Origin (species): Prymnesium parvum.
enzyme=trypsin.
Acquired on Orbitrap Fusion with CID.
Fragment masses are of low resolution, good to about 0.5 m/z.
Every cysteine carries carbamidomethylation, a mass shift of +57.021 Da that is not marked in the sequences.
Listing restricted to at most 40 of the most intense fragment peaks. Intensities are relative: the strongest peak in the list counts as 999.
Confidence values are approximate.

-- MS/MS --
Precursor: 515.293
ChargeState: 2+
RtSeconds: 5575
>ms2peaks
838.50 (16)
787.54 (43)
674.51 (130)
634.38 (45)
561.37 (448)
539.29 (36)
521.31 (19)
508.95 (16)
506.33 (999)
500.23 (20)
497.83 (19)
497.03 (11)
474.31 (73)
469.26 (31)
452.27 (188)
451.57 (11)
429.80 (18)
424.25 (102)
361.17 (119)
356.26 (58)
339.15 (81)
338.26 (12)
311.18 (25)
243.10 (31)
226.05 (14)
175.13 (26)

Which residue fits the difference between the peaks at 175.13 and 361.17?
A residue mass of 186.08, that of tryptophan (W), matches the observed gap of 186.04.

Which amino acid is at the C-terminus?
Residue: arginine (R).

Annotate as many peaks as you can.
175.13 y1+, 243.10 b2+, 339.15 b3-NH3+, 356.26 b3+, 361.17 y2+, 452.27 b4-NH3+, 469.26 b4+, 474.31 y3+, 506.33 precursor-H2O++, 539.29 b5-NH3+, 561.37 y4+, 674.51 y5+, 787.54 y6+, 838.50 b7-NH3+

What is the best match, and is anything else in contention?
1. QNLISLWR - confident, 99%

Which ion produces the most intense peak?
The ion precursor-H2O++ accounts for m/z 506.33: the whole peptide after loss of water.

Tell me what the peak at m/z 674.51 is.
m/z 674.51 is labelled y5+, which refers to the last 5 residues (ISLWR), charge 1+.

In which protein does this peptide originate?
glycine--tRNA ligase (AB1Y20_018884, A0AB34JPR1), residues 54 to 61.

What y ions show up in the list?
y1, y2, y3, y4, y5 and y6.